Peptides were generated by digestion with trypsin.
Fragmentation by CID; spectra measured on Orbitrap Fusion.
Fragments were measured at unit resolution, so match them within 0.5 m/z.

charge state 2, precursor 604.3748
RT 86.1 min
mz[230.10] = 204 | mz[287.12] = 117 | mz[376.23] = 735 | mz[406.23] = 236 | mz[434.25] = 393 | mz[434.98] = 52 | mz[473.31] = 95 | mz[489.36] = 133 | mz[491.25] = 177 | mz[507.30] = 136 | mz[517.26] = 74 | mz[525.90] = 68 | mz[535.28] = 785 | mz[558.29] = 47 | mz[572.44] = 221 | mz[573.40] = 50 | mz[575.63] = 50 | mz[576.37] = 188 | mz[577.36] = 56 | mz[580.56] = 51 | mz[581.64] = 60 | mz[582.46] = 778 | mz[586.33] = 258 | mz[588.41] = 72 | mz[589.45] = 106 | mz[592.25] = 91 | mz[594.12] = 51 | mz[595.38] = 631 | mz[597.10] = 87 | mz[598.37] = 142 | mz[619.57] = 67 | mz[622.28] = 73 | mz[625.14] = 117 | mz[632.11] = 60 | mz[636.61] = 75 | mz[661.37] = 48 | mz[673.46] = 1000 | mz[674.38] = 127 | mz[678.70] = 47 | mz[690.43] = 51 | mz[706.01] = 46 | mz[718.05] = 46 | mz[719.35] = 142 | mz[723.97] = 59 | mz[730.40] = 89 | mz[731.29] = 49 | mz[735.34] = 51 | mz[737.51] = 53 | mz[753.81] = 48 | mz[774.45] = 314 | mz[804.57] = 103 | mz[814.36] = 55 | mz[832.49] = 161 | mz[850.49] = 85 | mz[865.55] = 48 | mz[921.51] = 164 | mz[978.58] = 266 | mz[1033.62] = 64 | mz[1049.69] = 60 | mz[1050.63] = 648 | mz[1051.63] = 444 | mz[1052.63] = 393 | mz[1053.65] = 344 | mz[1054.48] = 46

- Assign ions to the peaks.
  287.12: b1
376.23: y1
406.23: a2
434.25: b2
489.36: y2
507.30: a3
517.26: b3-H2O
535.28: b3
558.29: y3-H2O
576.37: y3
577.36: y3 13C
595.38: p-H2O++
673.46: y4
674.38: y4 13C
719.35: b5
774.45: y5
814.36: b6-H2O
832.49: b6
921.51: y6

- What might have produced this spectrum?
  (tmt)-GFTPSLK(tmt) - very high, 99%

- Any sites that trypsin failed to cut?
  No missed cleavages.

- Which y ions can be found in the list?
  y1, y2, y3, y4, y5 and y6.

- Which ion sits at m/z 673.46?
  The ion at m/z 673.46 is y4, corresponding to the last 4 residues (PSLK), charge 1+.